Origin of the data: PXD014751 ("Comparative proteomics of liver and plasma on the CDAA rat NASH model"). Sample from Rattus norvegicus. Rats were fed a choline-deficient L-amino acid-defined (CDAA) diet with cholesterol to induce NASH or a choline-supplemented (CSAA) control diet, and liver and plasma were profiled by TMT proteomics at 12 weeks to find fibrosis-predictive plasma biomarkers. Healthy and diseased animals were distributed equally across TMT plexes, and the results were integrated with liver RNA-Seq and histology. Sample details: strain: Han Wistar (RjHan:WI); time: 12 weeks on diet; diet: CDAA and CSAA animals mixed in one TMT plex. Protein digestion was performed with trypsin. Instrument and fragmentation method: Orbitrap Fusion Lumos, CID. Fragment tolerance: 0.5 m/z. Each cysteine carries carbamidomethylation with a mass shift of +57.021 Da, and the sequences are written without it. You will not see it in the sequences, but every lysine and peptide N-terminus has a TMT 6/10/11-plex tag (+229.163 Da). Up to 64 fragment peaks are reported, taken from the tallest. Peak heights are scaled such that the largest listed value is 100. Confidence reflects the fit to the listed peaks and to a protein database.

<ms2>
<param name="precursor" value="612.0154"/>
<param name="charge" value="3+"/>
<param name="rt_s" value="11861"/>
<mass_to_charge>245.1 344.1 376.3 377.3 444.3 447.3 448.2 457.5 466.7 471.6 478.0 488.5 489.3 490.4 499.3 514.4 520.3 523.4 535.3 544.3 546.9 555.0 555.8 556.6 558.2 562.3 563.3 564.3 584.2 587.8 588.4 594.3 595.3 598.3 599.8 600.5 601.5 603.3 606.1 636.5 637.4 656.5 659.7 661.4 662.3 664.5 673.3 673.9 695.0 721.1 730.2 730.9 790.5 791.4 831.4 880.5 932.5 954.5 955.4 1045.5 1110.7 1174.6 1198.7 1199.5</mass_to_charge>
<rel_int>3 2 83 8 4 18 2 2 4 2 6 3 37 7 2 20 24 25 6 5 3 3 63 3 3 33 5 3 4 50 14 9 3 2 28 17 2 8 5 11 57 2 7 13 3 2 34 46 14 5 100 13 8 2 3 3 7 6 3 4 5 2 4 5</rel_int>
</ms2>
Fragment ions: 730.2: b11^2+, 376.3: y1, 489.3: y2, 673.3: b10^2+, 599.8: b9^2+, 523.4: b3-H2O, 636.5: y3, 377.3: y1 13C, 490.4: y2 13C, 535.3: b8^2+, 954.5: b7, 1198.7: b9, 444.3: b2, 880.5: y5, 955.4: b7 13C, 656.5: b4
First choice: TLPDQGLDEFLK (confident, 99%)
PTMs: only the fixed ones; Elemental formula: C78[13C]8H138N16[15N]2O25; Monoisotopic mass: 1833.0290 Da; Error: -2.5 ppm; Bonds covered: 7 of 11; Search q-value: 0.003; Protein match: Cytochrome P450 4F1 (Cyp4f1, P33274); Position in protein: 277-288; Species: Rattus norvegicus; Precursor neutral mass: 1833.024 Da; Order not shown by the fragments: T1-L2, P3-D4, Q5-L7